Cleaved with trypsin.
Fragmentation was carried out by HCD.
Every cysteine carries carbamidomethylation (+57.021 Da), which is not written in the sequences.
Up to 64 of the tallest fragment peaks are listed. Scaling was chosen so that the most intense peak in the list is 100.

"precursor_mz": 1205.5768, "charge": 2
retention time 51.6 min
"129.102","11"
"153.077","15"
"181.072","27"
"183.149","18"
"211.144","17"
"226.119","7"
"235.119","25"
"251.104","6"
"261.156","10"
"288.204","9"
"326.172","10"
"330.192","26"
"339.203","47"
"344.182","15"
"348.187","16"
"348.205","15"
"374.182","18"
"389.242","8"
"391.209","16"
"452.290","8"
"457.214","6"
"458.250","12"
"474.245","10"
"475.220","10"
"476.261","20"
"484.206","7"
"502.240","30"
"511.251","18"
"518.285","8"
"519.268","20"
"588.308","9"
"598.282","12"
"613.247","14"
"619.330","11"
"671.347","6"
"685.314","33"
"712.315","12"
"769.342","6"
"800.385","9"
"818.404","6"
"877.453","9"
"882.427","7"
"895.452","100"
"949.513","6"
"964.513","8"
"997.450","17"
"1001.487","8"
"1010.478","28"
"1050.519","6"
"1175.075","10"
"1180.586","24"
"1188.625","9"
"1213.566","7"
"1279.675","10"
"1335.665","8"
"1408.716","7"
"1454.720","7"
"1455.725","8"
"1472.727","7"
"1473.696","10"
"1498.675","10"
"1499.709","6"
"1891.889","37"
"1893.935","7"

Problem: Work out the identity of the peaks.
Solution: 261.156 (y2); 348.187 (y3); 511.251 (y4); 598.282 (y5); 685.314 (y6); 895.452 (y8); 1010.478 (y9); 1180.586 (y11); 1891.889 (y17); 181.072 (b1); 391.209 (b3); 519.268 (b4); 129.102 (y1-H2O); 502.240 (b4-NH3); 1498.675 (b13-NH3); 153.077 (a1); 183.149 (PL-CO internal); 211.144 (PL internal); 226.119 (QP internal); 251.104 (SY internal); 326.172 (IDP internal); 339.203 (PLQ internal); 484.206 (QPEE internal); 613.247 (PEEQE internal); 712.315 (PEEQEV internal)

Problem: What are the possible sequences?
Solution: (carb)-HPLQPEEQEVGIDPLSSYSNK, 99%